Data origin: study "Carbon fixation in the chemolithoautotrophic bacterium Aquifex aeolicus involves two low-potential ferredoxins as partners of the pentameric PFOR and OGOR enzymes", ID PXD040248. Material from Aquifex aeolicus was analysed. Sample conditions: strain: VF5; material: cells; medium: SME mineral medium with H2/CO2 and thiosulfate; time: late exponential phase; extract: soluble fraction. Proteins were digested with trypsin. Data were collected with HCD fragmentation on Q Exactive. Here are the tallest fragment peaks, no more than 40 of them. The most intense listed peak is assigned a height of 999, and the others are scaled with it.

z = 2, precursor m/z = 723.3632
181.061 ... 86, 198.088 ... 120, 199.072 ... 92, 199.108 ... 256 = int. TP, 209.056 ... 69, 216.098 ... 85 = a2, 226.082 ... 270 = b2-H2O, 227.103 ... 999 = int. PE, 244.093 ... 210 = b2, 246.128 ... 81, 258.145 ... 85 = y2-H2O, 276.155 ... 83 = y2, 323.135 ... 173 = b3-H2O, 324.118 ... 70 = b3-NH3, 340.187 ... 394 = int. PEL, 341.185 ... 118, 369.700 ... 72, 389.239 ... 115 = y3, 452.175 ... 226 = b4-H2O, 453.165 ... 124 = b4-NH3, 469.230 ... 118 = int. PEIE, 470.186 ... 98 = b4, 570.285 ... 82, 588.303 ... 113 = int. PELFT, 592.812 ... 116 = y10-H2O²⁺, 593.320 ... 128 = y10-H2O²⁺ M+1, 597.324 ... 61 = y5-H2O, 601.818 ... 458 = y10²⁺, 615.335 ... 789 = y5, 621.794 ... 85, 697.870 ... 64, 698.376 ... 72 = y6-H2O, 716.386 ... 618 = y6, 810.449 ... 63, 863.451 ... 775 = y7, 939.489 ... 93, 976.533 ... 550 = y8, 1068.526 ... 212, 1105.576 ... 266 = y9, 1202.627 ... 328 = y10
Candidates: {"ENPELFTPEIEK": "99%"}
Calculated monoisotopic mass: 1444.7086 Da | Explained intensity: 86% | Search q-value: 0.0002 | Order not fixed by the main ion series: E1-N2, P8-E9, E11-K12